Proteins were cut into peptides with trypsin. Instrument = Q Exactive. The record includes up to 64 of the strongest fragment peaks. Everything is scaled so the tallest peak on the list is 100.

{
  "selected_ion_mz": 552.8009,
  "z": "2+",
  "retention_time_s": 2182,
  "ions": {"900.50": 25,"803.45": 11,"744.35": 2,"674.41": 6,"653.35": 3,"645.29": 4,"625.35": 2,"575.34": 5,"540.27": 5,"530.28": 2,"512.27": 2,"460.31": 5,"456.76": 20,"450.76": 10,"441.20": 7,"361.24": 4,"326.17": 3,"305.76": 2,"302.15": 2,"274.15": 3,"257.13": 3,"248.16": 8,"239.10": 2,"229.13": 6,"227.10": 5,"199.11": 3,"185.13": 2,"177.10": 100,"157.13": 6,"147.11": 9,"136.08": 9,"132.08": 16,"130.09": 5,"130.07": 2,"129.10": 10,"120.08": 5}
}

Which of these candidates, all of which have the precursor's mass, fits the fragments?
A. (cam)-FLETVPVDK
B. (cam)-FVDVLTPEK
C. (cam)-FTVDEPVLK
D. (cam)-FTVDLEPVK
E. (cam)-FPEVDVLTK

E fits best. Ion types: b and y; matched: 3 for A, 3 for B, 3 for C, 3 for D and 12 for E.

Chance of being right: 85%
Interpreted peaks: y1 (147.11), y2 (248.16), y3 (361.24), y4 (460.31), y5 (575.34), y6 (674.41), y7 (803.45), y8 (900.50), y8(2+) (450.76), b2 (302.15), b5 (645.29), b6 (744.35), y1-H2O (129.10), y1-NH3 (130.09), a1 (177.10), a2 (274.15), int PE-CO (199.11), int PE (227.10), int PEV (326.17), int PEVD (441.20), int PEVDV (540.27), int PEVDVL (653.35), F immonium (120.08)